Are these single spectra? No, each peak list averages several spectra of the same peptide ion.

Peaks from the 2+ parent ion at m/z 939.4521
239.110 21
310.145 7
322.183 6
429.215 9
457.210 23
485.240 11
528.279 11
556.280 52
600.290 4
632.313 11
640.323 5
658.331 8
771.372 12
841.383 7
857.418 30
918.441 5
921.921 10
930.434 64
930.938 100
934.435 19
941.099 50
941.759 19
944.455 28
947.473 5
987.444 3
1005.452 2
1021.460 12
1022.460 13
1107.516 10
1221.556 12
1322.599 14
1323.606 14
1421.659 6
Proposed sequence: HTAFVTNYSPQFYFR
Certainty: confident
Formula: C90H120N22O23 | Theoretical neutral mass: 1876.8897 Da | Intensity explained: 81% | Backbone bonds with an ion: 11 of 14 | Order not fixed by the main ion series: H1-T2, P10-Q11, F14-R15
Interpreted peaks:
930.94	parent-NH3++
930.43	parent-H2O++
556.28	b5+
857.42	y6+
944.46	y7+
457.21	b4+
239.11	b2+
934.44	b8+
1323.61	y10+ 13C
1322.60	y10+
1022.46	b9+ 13C
1021.46	b9+
1221.56	y9+
771.37	b7+
485.24	y3+
528.28	a5+
632.31	y4+
1107.52	y8+
429.22	a4+
310.15	b3+
1421.66	y11+
322.18	y2+

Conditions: In terms of species, the sample is from Zea mays. Spectra were acquired by CID fragmentation.